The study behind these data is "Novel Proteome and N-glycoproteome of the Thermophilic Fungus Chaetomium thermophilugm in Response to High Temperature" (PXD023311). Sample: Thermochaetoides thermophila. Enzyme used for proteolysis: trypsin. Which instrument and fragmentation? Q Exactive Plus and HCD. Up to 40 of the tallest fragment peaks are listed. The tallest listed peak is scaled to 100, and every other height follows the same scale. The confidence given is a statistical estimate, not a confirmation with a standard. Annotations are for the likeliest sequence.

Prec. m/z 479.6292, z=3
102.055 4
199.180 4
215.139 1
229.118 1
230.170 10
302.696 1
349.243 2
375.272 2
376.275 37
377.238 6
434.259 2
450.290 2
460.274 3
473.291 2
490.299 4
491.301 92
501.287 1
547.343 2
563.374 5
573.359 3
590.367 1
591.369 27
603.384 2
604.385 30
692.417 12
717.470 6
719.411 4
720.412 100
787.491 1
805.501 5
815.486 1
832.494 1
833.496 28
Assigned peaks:
* 376.28 = y1 +K[TMT6plex]
* 491.30 = y2 +D
* 604.39 = y3 +I
* 302.70 = y3++
* 717.47 = y4 +L
* 377.24 = b1 +[TMT6plex]-F
* 591.37 = b3 +TL
* 720.41 = b4 +E
* 833.50 = b5 +L
* 473.29 = y2-H2O
* 460.27 = b2-H2O
* 573.36 = b3-H2O
* 815.49 = b5-H2O
* 349.24 = a1
* 450.29 = a2
* 563.37 = a3
* 692.42 = a4
* 805.50 = a5
* 215.14 = TL internal
* 229.12 = ID internal
* 102.06 = immonium E
* 230.17 = intact tag
Interpretation: [TMT6plex]-FTLELIDK[TMT6plex] (0.99)
Modifications: a TMT 6/10/11-plex tag on the N-terminus and a TMT 6/10/11-plex tag on K8
Calculated monoisotopic mass: 1435.8692 Da
Error: -2.4 ppm
Protein match: Aminopeptidase (CTHT_0020550, G0S3C8)
Species: Chaetomium thermophilum
Observed mass: 1435.866 Da
Order not shown by the fragments: T2-L3